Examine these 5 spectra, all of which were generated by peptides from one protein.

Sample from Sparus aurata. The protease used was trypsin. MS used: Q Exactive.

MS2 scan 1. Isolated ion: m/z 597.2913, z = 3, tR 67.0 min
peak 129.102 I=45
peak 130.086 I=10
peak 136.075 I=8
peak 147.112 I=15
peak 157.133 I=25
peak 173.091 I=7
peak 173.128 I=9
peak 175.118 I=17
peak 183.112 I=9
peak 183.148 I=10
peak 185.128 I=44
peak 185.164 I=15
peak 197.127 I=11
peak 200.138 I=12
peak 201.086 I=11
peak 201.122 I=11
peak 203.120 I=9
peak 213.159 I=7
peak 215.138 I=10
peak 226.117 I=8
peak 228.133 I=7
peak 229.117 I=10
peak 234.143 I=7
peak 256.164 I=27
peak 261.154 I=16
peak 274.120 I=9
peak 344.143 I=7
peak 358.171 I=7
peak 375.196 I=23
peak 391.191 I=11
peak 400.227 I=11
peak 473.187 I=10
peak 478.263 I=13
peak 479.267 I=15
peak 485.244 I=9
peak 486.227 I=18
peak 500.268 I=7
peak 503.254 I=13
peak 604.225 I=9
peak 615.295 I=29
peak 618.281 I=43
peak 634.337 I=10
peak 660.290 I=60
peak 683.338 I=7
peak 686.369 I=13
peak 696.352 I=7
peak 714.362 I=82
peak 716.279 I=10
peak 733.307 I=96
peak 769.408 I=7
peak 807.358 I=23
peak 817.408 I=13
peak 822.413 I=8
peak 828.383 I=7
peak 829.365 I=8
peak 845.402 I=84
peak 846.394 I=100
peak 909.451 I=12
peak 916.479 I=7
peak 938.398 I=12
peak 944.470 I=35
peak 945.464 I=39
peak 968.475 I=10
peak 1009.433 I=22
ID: KIEEDVMVLDDQNNK - secure, 99%
Peak labels:
846.394: y7
733.307: y6
845.402: b7
714.362: b6
129.102: y1-H2O
618.281: y5
945.464: y8
944.470: b8
615.295: b5
375.196: y3
486.227: y4-NH3
261.154: y2
147.112: y1
185.164: VL-CO internal
503.254: y4
817.408: a7
686.369: a6
201.122: LD-CO internal
130.086: y1-NH3
473.187: EEDV internal
229.117: LD internal
716.279: y6-NH3
485.244: y4-H2O
829.365: y7-NH3
696.352: b6-H2O
358.171: y3-NH3
828.383: b7-NH3
213.159: VL internal
500.268: b4
344.143: EDV internal
916.479: a8

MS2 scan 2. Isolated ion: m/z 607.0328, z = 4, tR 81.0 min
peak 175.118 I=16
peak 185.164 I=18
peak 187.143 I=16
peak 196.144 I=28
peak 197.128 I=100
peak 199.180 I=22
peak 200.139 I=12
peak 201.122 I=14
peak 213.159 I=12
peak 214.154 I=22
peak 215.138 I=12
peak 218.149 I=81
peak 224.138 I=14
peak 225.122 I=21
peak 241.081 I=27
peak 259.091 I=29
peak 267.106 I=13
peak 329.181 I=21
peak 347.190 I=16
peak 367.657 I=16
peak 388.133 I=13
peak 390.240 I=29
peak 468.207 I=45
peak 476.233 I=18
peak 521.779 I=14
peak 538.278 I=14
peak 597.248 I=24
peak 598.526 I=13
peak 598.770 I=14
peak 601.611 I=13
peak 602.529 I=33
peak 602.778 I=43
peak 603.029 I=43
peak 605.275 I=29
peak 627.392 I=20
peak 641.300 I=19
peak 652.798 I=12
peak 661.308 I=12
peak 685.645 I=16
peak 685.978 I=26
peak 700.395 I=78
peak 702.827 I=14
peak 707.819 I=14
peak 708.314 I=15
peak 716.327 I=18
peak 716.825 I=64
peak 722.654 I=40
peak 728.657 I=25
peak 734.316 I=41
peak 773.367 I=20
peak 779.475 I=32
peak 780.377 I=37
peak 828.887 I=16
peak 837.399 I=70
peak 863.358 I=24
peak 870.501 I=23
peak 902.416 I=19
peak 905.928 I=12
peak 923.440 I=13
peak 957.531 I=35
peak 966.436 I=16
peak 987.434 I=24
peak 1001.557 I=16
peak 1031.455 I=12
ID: QLEDEHNGLREQLEEEEEAK - secure, 99%
Peak labels:
218.149: y2
837.399: y14 2+
716.825: b12-NH3 2+
468.207: b4-H2O
603.029: precursor-NH3 4+ M+1
602.778: precursor-NH3 4+
734.316: y6
780.377: y13 2+
602.529: precursor-H2O 4+
605.275: y5
259.091: EE internal
241.081: EE-H2O internal
685.978: y17 3+ M+1
728.657: y18 3+
597.248: b5-H2O
863.358: y7
214.154: a2
225.122: b2-NH3
329.181: y3-H2O
773.367: b13-NH3 2+
476.233: y4
716.327: b12-H2O 2+
828.887: y14-NH3 2+
966.436: b16-H2O 2+
347.190: y3
685.645: y17 3+
224.138: b2-H2O
201.122: y2-NH3
388.133: EEE internal
267.106: EH internal
661.308: b11 2+
1031.455: b17-NH3 2+
200.139: y2-H2O
652.798: b11-NH3 2+
905.928: y15 2+

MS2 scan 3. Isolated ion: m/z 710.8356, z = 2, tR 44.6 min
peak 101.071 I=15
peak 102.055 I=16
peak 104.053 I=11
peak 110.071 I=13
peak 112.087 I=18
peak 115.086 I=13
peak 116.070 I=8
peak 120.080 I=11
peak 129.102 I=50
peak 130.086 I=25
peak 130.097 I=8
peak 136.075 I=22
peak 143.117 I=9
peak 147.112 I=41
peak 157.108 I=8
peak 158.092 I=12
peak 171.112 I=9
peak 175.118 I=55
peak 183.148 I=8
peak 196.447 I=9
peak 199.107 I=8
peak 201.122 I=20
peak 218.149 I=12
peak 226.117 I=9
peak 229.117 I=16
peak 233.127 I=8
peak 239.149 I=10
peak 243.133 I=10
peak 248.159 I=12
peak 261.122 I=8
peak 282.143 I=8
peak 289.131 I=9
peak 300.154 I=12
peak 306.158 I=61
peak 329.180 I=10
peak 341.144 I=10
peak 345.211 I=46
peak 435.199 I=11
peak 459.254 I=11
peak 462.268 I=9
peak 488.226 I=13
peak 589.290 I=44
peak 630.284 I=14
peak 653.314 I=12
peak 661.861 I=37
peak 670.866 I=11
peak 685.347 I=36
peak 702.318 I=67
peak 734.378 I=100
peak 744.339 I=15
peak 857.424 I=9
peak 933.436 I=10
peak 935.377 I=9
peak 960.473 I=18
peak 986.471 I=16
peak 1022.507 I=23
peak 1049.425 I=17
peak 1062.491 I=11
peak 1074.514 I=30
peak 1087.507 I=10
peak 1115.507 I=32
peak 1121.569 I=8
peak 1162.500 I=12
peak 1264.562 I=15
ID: RAMEQQLEEMR - secure, 99%
Peak labels:
702.318: precursor-NH3 2+
306.158: y2
175.118: y1
1115.507: b9
112.087: R-NH3 immonium
102.055: E immonium
986.471: b8
744.339: b6
101.071: Q immonium
1264.562: y10
488.226: b4
158.092: y1-NH3
104.053: M immonium
1062.491: y8
435.199: y3
933.436: y7
1087.507: a9
289.131: y2-NH3
857.424: b7
157.108: y1-H2O

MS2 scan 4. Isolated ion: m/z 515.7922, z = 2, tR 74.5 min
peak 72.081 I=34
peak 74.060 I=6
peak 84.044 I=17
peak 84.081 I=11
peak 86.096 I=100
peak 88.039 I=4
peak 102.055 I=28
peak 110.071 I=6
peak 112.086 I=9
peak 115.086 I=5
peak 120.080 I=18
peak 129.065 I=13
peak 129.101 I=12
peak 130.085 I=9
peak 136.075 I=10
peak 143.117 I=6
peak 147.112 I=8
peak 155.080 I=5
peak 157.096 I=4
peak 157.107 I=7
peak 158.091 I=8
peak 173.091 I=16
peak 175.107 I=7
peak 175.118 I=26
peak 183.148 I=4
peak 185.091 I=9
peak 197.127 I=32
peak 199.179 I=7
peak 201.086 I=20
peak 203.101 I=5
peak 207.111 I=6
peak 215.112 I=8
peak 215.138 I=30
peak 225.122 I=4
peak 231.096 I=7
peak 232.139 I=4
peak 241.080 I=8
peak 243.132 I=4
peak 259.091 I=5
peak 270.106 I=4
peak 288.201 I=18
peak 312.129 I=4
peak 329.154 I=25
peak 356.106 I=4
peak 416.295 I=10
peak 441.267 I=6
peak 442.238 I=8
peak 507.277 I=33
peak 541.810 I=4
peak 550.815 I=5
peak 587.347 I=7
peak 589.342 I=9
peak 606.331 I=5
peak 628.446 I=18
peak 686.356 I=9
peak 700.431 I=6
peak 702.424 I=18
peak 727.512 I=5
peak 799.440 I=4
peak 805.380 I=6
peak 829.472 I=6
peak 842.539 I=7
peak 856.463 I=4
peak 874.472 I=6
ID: RGDLPFLGR - secure, 99%
Peak labels:
86.096: L/I immonium
507.277: precursor-NH3 2+
175.118: y1
329.154: b3
702.424: y6
120.080: F immonium
589.342: y5
686.356: b6
112.086: R-NH3 immonium
158.091: y1-NH3
442.238: b4
215.112: y2-NH3
157.107: y1-H2O
874.472: y8
312.129: b3-NH3
799.440: b7
856.463: b8
232.139: y2
88.039: D immonium

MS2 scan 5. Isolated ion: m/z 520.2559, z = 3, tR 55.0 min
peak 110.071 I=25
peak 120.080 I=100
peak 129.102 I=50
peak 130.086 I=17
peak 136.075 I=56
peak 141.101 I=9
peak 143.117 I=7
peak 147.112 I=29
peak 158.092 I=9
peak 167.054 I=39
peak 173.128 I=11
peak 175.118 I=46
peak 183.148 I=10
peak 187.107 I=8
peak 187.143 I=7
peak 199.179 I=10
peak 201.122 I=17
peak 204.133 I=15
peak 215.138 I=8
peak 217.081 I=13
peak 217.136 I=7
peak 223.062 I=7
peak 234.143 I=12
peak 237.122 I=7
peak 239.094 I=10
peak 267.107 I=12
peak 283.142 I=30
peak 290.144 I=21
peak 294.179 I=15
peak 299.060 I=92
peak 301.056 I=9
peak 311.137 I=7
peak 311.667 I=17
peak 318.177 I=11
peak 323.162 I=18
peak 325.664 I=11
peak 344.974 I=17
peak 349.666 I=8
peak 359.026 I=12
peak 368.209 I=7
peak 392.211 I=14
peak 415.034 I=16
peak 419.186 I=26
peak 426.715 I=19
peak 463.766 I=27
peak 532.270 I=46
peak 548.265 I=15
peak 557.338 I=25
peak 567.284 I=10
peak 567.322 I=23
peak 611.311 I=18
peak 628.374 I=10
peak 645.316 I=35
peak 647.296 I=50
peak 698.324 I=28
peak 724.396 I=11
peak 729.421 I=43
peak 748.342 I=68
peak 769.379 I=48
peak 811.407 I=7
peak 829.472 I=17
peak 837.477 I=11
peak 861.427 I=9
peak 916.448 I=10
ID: TKHEAMITDLEDR - secure, 98%
Peak labels:
748.342: y6
647.296: y5
175.118: y1
532.270: y4
698.324: b6
419.186: y3
110.071: H immonium
290.144: y2
567.284: b5
861.427: y7
158.092: y1-NH3
349.666: b6 2+
811.407: b7
Looks chimeric with: SDVRVPDFPANESK/3 at m/z 520.93, with y1 147.112, y2 234.143, y5 548.265, y6 645.316, b7 769.379, b8 916.448

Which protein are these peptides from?
Myosin-9 (MYH9, A0A671YF00).